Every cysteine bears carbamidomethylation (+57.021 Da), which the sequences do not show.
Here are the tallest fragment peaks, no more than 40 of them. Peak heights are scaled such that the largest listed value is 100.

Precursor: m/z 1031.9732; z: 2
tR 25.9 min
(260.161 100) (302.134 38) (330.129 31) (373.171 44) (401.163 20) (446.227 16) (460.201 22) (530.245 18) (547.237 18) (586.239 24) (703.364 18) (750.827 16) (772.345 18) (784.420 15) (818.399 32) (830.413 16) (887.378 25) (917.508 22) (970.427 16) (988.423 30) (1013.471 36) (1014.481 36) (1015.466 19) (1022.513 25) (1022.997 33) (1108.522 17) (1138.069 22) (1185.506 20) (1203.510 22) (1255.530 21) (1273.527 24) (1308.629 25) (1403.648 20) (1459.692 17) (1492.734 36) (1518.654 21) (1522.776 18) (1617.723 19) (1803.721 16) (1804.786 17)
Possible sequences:
#1 TEAASSGPADTGGTSLDVDALQ (confidence 0.99)
PTMs: none; Elemental formula: C83H135N23O38; Bonds covered: 13 of 21; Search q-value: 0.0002; Protein's organism: Myxococcus xanthus; Order taken from the database: T1-A3, P8-A9, G12-T14, S15-L16, D19-A20, L21-Q22
Assigned peaks: 260.161: y2, 302.134: b3, 330.129: DVD internal, 373.171: b4, 446.227: y4, 460.201: b5, 547.237: b6, 586.239: b7-18, 772.345: b9, 887.378: b10, 970.427: b11-18, 988.423: b11, 1185.506: b14-18, 1203.510: b14, 1403.648: b16, 1459.692: y15, 1518.654: b17, 1617.723: b18

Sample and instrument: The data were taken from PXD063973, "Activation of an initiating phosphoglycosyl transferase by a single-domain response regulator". Sampled organism(s): Myxococcus xanthus DK 1622. Sample conditions: strain: DK1622 background; material: cells. Proteins were digested with trypsin. Acquisition: HCD on Orbitrap Exploris 480.